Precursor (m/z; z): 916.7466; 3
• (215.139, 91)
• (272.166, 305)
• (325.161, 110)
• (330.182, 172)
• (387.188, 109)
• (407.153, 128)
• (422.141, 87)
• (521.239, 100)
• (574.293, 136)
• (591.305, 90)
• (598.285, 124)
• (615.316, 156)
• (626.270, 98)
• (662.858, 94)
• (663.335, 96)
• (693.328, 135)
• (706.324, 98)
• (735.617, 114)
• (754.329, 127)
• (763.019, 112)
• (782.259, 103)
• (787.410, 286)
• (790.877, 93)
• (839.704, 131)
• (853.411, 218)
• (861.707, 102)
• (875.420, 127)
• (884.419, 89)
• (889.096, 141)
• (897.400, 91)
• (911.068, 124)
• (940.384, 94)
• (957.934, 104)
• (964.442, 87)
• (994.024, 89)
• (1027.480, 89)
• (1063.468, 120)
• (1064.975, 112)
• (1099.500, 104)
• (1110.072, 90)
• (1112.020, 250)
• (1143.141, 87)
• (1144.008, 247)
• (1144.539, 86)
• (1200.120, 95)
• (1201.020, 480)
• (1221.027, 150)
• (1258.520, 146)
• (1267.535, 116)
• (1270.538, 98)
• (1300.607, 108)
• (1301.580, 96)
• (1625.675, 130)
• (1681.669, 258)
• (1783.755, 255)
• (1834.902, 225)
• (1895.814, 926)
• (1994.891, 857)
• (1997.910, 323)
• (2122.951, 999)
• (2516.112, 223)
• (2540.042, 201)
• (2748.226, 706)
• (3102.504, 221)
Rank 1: FSLDYQVITGGHYDVDC[+57.0215]YVEDPR
Est. probability: 90%
Other contenders: none found
Calculated mass: 2747.2173 Da
Share of listed intensity explained: 47%
Cleavages seen: 7 of 22
From protein: Transmembrane emp24 domain-containing protein 3 (Tmed3, Q78IS1)
Residues: 55-77
Taxon: Mus musculus
Matched peaks: 2122.951 is y18, 1895.814 is y16, 1994.891 is y17, 2748.226 is prec, 1201.020 is y20++, 1681.669 is y14, 853.411 is b7, 330.182 is b3-H2O, 615.316 is y5, 407.153 is int DYQ, 754.329 is b6, 598.285 is y5-NH3, 911.068 is prec-NH3+++, 1267.535 is y10, 1300.607 is b12-H2O, 626.270 is b5, 897.400 is b16-NH3++

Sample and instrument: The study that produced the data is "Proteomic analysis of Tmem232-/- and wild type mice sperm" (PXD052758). Source species: Mus musculus. The digesting enzyme was trypsin. The spectra were recorded on timsTOF Pro. Peaks come from MaxQuant's processed lists, in which most multiply charged fragments are given as 1+.